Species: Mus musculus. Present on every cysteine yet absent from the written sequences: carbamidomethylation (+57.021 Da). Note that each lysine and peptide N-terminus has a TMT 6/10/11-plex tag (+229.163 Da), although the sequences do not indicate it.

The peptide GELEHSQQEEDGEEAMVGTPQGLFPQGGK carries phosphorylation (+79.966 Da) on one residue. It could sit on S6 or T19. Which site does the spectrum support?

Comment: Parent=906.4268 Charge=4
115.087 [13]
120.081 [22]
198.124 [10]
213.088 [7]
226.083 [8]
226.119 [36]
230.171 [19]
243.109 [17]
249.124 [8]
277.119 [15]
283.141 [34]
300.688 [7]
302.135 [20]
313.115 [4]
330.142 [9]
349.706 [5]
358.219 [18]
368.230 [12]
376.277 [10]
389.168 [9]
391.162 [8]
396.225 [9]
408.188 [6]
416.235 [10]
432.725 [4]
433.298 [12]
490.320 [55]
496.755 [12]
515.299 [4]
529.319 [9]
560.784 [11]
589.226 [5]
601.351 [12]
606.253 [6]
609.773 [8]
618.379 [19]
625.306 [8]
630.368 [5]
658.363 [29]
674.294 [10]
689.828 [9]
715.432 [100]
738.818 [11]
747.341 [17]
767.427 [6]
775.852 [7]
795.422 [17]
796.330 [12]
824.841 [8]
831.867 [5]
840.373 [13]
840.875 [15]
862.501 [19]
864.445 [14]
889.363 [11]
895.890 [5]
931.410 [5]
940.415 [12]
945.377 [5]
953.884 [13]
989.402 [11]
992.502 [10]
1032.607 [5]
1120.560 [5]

Checked against b11++ at 796.330, b13++ at 889.363 and b14++ at 953.884: S6 fits, no fit for T19. Assigned site S6: GELEHS[Phospho]QQEEDGEEAMVGTPQGLFPQGGK.

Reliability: 99%
Fragment ions: 120.08 imm. F, 198.12 PQ-CO internal, 226.12 PQ internal, 230.17 intact tag, 243.11 QGG internal, 283.14 PQG internal, 349.71 y5-NH3++, 358.22 y5++, 376.28 y1, 396.23 PQGL internal, 416.24 b2, 432.73 b6-H3PO4++, 433.30 y2, 490.32 y3, 496.76 b7-H3PO4++, 529.32 b3, 560.78 b8-H3PO4++, 601.35 y4-NH3, 609.77 b8++, 618.38 y4, 625.31 b9-H3PO4++, 630.37 a4, 658.36 b4, 674.29 b9++, 689.83 b10-H3PO4++, 715.43 y5, 738.82 b10++, 747.34 b11-H3PO4++, 767.43 a5, 775.85 b12-H3PO4++, 795.42 b5, 796.33 b11++, 824.84 b12++, 840.37 b13-H3PO4++, 840.88 b13-H3PO4++ 13C, 862.50 y6, 864.45 b6-H3PO4, 889.36 b13++, 940.42 b15-H3PO4++, 945.38 b14-NH3++, 953.88 b14++, 989.40 b15++, 992.50 b7-H3PO4, 1032.61 y8, 1120.56 b8-H3PO4